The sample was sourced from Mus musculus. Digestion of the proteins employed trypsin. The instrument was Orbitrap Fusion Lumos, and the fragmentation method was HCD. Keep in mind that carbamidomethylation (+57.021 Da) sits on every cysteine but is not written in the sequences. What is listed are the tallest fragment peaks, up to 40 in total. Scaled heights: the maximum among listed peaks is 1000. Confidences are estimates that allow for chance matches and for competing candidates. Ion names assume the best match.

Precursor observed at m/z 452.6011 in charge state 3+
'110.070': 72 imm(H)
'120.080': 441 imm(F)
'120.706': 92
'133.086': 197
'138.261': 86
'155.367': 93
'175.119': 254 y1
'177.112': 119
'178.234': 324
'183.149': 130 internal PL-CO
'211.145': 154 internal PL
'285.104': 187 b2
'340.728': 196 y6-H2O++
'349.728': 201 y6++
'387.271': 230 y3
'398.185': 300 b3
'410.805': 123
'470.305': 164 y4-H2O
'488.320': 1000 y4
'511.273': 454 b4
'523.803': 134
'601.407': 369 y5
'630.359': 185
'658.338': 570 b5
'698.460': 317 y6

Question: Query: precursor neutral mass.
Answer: Mass (neutral) 1354.781 Da, computed as (m/z − 1.00728) × 3.

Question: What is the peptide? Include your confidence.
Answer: M(+15.99)HLLFPLTLVR [very high]

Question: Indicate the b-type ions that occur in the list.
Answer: b2, b3, b4 and b5.

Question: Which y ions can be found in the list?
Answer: y1, y3, y4, y5 and y6.

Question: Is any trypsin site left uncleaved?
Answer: None present.

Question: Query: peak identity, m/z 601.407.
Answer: The m/z 601.407 peak is y5, meaning the last 5 residues (LTLVR), charge 1+.